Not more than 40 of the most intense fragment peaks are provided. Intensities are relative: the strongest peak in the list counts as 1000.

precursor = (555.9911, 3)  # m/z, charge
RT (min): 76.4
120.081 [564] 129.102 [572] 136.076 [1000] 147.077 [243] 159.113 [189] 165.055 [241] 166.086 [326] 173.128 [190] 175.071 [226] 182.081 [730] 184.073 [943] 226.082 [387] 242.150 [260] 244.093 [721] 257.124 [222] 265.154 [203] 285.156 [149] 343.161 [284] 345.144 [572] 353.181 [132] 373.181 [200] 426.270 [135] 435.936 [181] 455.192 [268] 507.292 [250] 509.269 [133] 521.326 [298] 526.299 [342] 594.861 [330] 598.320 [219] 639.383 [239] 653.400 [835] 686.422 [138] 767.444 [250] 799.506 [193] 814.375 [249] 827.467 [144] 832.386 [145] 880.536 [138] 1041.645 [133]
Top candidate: SSSVPTVKLFIGGKFV
P(correct): 90%
Other candidates: none
PTMs: none
Chemical formula: C79H128N18O21
Source protein: Methylmalonate-semialdehyde/malonate-semialdehyde dehydrogenase [acylating], mitochondrial (ALDH6A1, Q02252)
Location: 34-49
Taxon: Homo sapiens
Observed mass: 1664.951 Da
Ion assignments: 653.400 is y12++ | 244.093 is b3-H2O | 120.081 is immonium F | 343.161 is b4-H2O | 507.292 is y5 | 767.444 is y7 | 147.077 is a2 | 175.071 is b2 | 265.154 is y2 | 880.536 is y8 | 686.422 is int(PTVKLF) | 426.270 is int(PTVK)

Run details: The sample was taken from Homo sapiens. No protease step here; the peptides were measured undigested. Run on Orbitrap Fusion Lumos, fragmented with HCD.